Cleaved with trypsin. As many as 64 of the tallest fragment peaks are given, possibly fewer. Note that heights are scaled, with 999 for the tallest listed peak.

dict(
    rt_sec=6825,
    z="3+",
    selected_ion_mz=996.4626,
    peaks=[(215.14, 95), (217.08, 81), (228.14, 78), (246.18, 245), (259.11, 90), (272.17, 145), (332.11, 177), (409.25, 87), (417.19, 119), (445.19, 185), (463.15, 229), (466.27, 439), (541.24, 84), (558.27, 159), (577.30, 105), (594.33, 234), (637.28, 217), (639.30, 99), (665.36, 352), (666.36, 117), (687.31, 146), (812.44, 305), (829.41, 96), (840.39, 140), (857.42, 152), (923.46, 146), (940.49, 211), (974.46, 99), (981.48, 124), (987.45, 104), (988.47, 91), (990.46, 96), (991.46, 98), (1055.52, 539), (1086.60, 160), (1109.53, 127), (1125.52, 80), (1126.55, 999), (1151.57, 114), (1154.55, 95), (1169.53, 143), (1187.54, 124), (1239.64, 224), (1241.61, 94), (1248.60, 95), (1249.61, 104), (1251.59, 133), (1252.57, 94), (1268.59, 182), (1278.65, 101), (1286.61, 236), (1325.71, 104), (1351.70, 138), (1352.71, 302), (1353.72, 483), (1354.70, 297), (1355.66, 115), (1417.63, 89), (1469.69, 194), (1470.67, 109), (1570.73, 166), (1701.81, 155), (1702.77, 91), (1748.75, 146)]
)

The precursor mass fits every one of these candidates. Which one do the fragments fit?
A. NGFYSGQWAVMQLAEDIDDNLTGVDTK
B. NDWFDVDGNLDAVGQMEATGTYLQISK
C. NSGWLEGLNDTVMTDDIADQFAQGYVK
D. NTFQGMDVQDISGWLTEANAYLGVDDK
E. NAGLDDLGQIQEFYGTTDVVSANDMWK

Selected: C, NSGWLEGLNDTVMTDDIADQFAQGYVK.

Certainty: almost certain, 99%
Marked peaks: internal-DT at 217.08; internal-LN at 228.14; y2+ at 246.18; b3+ at 259.11; internal-TDD at 332.11; y3+ at 409.25; a4+ at 417.19; b4+ at 445.19; internal-MTDD at 463.15; y4+ at 466.27; b5-NH3+ at 541.24; b5+ at 558.27; y5-NH3+ at 577.30; y5+ at 594.33; y6+ at 665.36; b6+ at 687.31; y7+ at 812.44; b8-NH3+ at 840.39; b8+ at 857.42; y8-NH3+ at 923.46; y8+ at 940.49; parent-H2O+++ at 990.46; y9+ at 1055.52; y10-NH3+ at 1109.53; y10+ at 1126.55; b11-H2O+ at 1169.53; b11+ at 1187.54; y11+ at 1239.64; b12-H2O+ at 1268.59; b12+ at 1286.61; b13+ at 1417.63; y13+ at 1469.69; y14+ at 1570.73; y15+ at 1701.81; b16+ at 1748.75